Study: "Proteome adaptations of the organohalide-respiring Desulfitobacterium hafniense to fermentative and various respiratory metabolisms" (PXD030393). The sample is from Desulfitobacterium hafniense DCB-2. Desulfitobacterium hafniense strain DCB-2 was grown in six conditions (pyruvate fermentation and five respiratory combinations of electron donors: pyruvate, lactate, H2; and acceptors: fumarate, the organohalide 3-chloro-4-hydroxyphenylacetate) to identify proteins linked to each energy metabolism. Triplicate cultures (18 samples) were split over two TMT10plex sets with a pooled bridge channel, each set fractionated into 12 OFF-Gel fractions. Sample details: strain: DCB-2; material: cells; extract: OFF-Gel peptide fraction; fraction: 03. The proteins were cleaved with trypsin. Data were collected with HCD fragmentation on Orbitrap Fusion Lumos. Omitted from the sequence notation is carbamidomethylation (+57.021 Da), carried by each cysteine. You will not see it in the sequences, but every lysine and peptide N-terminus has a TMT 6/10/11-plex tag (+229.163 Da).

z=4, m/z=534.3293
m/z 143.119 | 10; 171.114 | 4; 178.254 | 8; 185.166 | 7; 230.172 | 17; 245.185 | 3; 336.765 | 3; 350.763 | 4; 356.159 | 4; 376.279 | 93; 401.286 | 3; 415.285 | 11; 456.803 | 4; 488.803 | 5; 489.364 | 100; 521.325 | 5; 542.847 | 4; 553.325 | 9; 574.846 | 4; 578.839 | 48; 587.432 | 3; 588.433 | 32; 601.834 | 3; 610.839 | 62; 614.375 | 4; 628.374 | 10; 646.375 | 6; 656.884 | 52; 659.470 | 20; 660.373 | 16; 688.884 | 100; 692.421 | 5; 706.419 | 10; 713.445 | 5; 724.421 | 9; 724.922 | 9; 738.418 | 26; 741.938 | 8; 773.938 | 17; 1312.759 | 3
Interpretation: KIEM[Oxidation]EDVGVAVIK
Confidence: 99%
Chemical formula: C87[13C]12H171N18[15N]3O27S; Mass error: +9.0 ppm; Share of listed intensity explained: 72%; Cleavages seen: 12 of 12; Protein match: Oxidoreductase domain protein (Dhaf_4503, B8FWK6); Position in protein: 209-221; Taxon: Desulfitobacterium hafniense; Measured neutral mass: 2133.288 Da
Assignments:
m/z 143.119 | 10 <internal-VA-28>; 171.114 | 4 <internal-VA>; 178.254 | 8 <?>; 185.166 | 7 <?>; 230.172 | 17 <cleaved tag>; 245.185 | 3 <y2^2+>; 336.765 | 3 <?>; 350.763 | 4 <b2^2+>; 356.159 | 4 <?>; 376.279 | 93 <y1>; 401.286 | 3 <?>; 415.285 | 11 <b3^2+>; 456.803 | 4 <?>; 488.803 | 5 <b4^2+>; 489.364 | 100 <y2>; 521.325 | 5 <?>; 542.847 | 4 <?>; 553.325 | 9 <b5^2+>; 574.846 | 4 <?>; 578.839 | 48 <?>; 587.432 | 3 <b1>; 588.433 | 32 <y3>; 601.834 | 3 <b6-18^2+>; 610.839 | 62 <b6^2+>; 614.375 | 4 <?>; 628.374 | 10 <?>; 646.375 | 6 <?>; 656.884 | 52 <?>; 659.470 | 20 <y4>; 660.373 | 16 <b7^2+>; 688.884 | 100 <b8^2+>; 692.421 | 5 <?>; 706.419 | 10 <?>; 713.445 | 5 <?>; 724.421 | 9 <?>; 724.922 | 9 <?>; 738.418 | 26 <b9^2+>; 741.938 | 8 <?>; 773.938 | 17 <b10^2+>; 1312.759 | 3 <b8-64>